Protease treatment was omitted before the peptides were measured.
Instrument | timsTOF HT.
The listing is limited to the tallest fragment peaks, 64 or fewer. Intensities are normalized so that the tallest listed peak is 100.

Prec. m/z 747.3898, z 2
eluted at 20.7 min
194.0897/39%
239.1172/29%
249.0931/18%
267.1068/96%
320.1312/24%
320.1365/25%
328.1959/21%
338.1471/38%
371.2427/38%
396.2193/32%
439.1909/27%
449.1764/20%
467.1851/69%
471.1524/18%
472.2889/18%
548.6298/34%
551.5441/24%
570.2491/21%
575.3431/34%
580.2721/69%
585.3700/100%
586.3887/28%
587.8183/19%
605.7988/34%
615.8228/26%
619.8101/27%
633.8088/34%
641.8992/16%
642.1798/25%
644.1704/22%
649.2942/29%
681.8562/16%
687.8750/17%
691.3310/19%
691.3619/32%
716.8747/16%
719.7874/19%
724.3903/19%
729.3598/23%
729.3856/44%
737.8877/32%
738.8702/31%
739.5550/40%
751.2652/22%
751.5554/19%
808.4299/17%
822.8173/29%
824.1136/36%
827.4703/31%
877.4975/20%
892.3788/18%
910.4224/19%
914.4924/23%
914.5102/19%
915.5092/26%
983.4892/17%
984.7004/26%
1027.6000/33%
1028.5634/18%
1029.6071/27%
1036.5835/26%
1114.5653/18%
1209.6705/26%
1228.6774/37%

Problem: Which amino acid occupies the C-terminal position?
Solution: L/I, that is, leucine or isoleucine.

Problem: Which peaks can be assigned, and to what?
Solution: y5 at 585.3700, y7 +NQ at 827.4703, y8 +S at 914.5102, y9 +I at 1027.6000, b2 +HE at 267.1068, b3 +A at 338.1471, b4 +E at 467.1851, b5 +I at 580.2721, y11-18 at 1209.6705, b3-18 at 320.1365, b4-18 at 449.1764, b6-18 at 649.2942, b8-17 at 892.3788, a2 at 239.1172, a4 at 439.1909, precursor-17^2+ at 738.8702

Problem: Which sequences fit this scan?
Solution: HEAEISNQPLSRL, 0.99

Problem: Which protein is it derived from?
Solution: CUB and zona pellucida-like domain-containing protein 1 (Cuzd1, P70412), residues 557 to 569.